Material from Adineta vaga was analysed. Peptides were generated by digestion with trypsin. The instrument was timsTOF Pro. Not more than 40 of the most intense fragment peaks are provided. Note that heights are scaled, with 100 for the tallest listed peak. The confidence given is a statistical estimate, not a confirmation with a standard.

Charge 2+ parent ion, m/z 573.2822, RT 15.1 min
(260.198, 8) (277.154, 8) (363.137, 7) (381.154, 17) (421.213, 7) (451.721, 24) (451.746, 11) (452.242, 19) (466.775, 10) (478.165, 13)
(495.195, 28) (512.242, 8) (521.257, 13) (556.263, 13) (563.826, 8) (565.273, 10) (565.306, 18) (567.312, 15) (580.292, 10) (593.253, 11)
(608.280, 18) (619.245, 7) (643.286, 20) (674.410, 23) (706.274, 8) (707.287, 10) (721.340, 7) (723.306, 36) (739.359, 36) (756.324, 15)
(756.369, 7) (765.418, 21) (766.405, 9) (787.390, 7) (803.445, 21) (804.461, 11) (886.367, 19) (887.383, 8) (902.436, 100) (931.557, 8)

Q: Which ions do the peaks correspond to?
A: 260.198 y2; 765.418 y6; 451.746 y7(2+); 381.154 b3; 495.195 b4; 608.280 b5; 723.306 b6; 886.367 b7; 521.257 y4-NH3; 363.137 b3-H2O; 478.165 b4-NH3; 706.274 b6-NH3

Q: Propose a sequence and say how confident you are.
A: {"NEHNIDYIK": "99%"}